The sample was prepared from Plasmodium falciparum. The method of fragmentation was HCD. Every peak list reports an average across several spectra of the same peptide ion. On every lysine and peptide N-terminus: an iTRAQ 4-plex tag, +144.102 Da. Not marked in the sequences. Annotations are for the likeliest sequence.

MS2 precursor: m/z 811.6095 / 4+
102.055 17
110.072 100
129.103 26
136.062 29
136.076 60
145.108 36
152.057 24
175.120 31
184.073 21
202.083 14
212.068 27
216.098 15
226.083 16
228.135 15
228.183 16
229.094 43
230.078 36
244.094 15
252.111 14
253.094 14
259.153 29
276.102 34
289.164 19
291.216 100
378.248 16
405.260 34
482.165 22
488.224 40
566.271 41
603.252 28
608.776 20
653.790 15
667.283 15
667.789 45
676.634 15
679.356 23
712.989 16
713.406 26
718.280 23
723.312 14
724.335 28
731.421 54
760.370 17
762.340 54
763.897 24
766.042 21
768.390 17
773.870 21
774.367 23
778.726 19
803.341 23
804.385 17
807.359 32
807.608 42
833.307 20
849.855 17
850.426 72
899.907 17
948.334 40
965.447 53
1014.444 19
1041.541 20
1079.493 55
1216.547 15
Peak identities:
- y1, 175.12
- y2, 289.16
- y4, 566.27
- y5, 679.36
- y7, 850.43
- y8, 965.45
- y9, 1079.49
- y10, 1216.55
- y10^2+, 608.78
- y12^2+, 723.31
- y18^3+, 766.04
- y19^3+, 804.39
- b1, 259.15
- b3, 488.22
- b4, 603.25
- b5, 718.28
- b6, 833.31
- b7, 948.33
- b9^2+, 667.79
- b10^2+, 724.34
- b11^2+, 773.87
- b13^2+, 899.91
- b15^2+, 1014.44
- b15^3+, 676.63
- parent-NH3^4+, 807.36
- internal ND-CO, 202.08
- internal NI, 228.14
- internal NN, 229.09
- internal ND, 230.08
- internal HN, 252.11
- internal HD, 253.09
- internal HDND, 482.17
- H immonium, 110.07
- Y immonium, 136.08
- cleaved tag, 145.11
- b11^2+ M+1, 774.37
- parent-NH3^4+ M+1, 807.61
Call: NNDDDDDNKIVHDNDHNDGNIYNNR
Est. probability: 99%
PTMs: only the fixed ones | Chemical formula: C124[13C]6H195N43[15N]2O53 | Matched intensity: 62% | Bonds covered: 18 of 24 | Stretches of unproven order: N2-D3, N8-K9, H12-D13, N14-D15, G19-N20, Y22-N23